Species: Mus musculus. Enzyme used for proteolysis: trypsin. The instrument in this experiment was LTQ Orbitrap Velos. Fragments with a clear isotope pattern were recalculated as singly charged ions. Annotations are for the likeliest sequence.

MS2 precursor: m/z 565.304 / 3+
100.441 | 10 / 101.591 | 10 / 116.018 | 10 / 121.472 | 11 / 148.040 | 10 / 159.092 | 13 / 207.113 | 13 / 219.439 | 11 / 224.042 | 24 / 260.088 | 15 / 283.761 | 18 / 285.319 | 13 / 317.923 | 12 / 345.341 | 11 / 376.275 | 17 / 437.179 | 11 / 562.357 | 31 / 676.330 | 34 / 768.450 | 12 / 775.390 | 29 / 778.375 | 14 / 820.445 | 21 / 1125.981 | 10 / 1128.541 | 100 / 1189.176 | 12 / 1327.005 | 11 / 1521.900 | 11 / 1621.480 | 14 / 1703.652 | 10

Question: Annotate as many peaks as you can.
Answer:
376.275,y1
562.357,y2
820.445,y4
676.330,b4
775.390,b5
159.092,imm. W

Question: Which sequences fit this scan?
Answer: [TMT6plex]-SC[Propionamide]GQVVEEWK[TMT6plex] - 99%

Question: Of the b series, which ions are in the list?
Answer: b4 and b5.

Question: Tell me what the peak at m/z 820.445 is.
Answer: m/z: 820.445 | Ion: y4 | Description: the last 4 residues (EEWK), charge 1+

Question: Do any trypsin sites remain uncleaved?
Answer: No, none.